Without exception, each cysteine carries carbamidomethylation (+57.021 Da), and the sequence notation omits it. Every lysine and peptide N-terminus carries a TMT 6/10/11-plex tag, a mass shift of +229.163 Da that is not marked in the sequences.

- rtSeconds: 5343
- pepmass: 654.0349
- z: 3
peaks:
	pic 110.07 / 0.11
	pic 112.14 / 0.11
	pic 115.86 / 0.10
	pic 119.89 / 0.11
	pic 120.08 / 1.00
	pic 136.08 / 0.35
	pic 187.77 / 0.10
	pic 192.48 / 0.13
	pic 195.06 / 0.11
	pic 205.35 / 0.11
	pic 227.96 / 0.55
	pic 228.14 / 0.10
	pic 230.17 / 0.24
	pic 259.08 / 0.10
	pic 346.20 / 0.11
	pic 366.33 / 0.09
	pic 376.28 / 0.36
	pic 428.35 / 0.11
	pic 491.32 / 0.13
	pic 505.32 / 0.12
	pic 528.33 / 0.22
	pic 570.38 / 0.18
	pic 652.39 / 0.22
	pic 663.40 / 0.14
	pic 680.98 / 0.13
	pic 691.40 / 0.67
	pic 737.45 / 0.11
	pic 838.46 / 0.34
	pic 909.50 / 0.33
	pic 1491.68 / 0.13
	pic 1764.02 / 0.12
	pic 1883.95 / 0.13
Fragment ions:
ion	m/z
y1	376.28
y2	505.32
y3	652.39
b3	528.33
b4	691.40
b5	838.46
b6	909.50
a4	663.40
imm(F)	120.08
imm(Y)	136.08
whole tag	230.17
Sequence: LANYFALQSAFEK
Posterior probability: 99%
Modified residues: only the fixed ones
Molecular formula: C87[13C]8H144N18[15N]2O24
Matched intensity: 58%
Protein match: Hpr1 (Hpr1, Q9VNI8)
Location: 15-27

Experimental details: Derived from Drosophila melanogaster. Sample conditions: material: embryos; time: 18-24 h after egg laying; extract: anti-HA immunoprecipitation; mixed conditions: BRWD3-HA IP and Oregon-R control IP, 3 replicates each. enzyme=trypsin. Fragmentation: HCD; instrument: Orbitrap Fusion.